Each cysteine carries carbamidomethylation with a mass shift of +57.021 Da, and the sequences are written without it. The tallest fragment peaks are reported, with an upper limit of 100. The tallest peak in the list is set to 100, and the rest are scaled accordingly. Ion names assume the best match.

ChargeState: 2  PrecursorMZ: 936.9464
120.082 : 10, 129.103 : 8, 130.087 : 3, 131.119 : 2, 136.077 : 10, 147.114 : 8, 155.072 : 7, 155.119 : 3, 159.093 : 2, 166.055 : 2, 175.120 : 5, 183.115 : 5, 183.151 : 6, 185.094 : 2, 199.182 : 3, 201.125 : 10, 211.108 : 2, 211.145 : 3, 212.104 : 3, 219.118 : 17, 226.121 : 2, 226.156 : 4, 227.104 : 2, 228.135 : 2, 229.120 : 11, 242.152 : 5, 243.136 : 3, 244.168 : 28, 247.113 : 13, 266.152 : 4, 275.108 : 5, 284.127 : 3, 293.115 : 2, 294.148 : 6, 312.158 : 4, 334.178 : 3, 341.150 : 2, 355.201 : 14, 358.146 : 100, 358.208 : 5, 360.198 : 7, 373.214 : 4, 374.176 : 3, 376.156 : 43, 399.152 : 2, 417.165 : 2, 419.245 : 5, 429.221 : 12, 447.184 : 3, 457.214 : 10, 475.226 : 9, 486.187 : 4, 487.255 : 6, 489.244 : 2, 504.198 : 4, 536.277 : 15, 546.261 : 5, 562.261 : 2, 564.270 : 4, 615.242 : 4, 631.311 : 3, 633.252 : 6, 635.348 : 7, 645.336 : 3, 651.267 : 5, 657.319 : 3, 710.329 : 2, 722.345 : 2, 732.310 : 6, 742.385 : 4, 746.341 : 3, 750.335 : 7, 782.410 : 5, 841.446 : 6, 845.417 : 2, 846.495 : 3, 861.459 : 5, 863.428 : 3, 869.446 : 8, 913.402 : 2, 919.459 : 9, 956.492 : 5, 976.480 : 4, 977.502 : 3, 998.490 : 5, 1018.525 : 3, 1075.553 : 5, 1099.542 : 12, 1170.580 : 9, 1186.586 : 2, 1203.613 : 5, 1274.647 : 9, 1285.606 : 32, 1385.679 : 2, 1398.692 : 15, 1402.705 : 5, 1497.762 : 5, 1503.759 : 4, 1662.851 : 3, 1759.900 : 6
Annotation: 120.082 [F immonium], 129.103 [y1-H2O], 130.087 [y1-NH3], 136.077 [Y immonium], 147.114 [y1], 201.125 [a2], 211.108 [b2-H2O], 219.118 [VM[Oxidation]-CO internal], 226.156 [y2-H2O], 227.104 [EP internal], 229.120 [b2], 244.168 [y2], 247.113 [VM[Oxidation] internal], 275.108 [YE-H2O internal], 293.115 [YE internal], 312.158 [b3-CH4SO], 334.178 [SFV internal], 355.201 [y3-H2O], 358.146 [b3-H2O], 360.198 [M[Oxidation]VL internal], 373.214 [y3], 376.156 [b3], 417.165 [N[Deamidated]ATE internal], 457.214 [b4-H2O], 475.226 [b4], 536.277 [y4], 635.348 [y5], 782.410 [y6], 863.428 [y15-H2O^2+], 869.446 [y7], 998.490 [y8], 1099.542 [y9], 1170.580 [y10], 1285.606 [y11], 1398.692 [y12], 1497.762 [y13]
Peptide call: EVM[Oxidation]VLN[Deamidated]ATESFVYEPK
Probability correct: 0.99
Molecular formula: C84H129N17O29S
Precursor error: -4.3 ppm
Bond coverage: 14 of 15
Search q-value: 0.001
Source protein: Gamma-interferon-inducible protein 16 (IFI16, Q16666)
Taxon: Homo sapiens
Observed mass: 1871.878 Da
Residues the ladder does not order: E1-V2

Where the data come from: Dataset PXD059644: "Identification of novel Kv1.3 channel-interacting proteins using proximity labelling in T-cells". The analysed material came from Homo sapiens. Sample conditions: strain: Jurkat clone E6-1; material: cells; medium: RPMI-1640 with 10% FBS. Proteolysis was carried out with trypsin. Instrument used: Q Exactive. The software merged each recognised isotope cluster into one peak at charge 1.